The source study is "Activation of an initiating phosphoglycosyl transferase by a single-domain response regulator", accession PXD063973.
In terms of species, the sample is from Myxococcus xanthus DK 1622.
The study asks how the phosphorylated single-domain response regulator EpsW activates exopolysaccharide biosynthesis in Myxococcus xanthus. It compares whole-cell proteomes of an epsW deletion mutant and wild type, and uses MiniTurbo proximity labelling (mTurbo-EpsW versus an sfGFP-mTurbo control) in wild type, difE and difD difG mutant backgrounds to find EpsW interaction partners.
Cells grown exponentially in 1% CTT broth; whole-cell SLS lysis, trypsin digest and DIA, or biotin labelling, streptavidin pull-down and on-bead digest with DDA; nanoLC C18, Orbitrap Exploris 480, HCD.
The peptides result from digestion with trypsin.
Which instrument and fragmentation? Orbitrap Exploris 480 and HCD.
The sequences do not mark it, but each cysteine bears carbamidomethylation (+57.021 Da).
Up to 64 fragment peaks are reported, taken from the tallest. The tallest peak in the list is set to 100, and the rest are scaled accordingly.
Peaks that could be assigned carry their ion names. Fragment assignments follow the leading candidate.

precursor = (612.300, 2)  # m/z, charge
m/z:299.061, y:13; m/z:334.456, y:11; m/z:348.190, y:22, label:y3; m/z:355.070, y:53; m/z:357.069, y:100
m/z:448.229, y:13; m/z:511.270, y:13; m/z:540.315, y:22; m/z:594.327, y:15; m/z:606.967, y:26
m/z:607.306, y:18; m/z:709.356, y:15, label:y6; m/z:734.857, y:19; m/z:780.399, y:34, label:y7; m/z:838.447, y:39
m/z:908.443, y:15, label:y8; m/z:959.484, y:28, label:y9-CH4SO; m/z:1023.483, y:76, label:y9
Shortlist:
* TVDQAM[+15.9949]TISNK: very strong, 99%
Molecular formula: C49H86N14O20S
Bond coverage: 5 of 10
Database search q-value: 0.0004
Source protein: Iron-sulfur cluster assembly scaffold protein IscU (iscU, Q1D2G5)
Location: 81-91
Protein's organism: Myxococcus xanthus
Measured neutral mass: 1222.585 Da